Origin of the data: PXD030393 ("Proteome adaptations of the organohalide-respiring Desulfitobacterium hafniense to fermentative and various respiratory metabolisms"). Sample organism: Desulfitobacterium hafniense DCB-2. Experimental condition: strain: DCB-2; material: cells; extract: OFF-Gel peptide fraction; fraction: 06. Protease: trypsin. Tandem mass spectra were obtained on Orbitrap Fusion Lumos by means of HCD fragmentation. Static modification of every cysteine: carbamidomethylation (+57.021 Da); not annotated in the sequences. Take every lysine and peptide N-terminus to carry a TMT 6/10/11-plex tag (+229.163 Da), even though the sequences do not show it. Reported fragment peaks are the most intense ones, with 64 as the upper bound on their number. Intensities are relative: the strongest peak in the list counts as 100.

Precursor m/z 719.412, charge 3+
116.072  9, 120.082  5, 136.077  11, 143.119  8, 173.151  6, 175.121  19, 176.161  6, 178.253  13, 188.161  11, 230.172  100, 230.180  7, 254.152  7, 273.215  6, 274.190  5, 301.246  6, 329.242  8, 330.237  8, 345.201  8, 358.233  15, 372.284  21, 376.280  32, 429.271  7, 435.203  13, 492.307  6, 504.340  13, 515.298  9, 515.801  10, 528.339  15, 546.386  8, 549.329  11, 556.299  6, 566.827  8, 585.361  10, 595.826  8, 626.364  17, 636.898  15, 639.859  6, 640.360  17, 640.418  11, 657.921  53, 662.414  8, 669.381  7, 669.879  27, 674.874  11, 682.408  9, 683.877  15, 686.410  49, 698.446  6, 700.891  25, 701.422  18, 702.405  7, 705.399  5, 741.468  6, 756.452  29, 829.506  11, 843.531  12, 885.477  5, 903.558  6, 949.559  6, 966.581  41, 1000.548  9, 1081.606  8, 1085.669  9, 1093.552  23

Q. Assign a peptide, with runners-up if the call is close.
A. QAVLDYRDPQTPVGIVR, probability 99%

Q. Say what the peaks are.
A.
ion	m/z
immonium Y	136.077
y1	175.121
whole tag	230.172
internal-PVG	254.152
y2	274.190
a1	330.237
b1	358.233
b2	429.271
internal-DYR	435.203
b3	528.339
b8^2+	595.826
y6	640.418
y12^2+	700.891
y7	741.468
b5	756.452
b14^2+	885.477
y9-17	949.559
y9	966.581
y10	1081.606

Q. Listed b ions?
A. b1, b2, b3, b5, b8 and b14.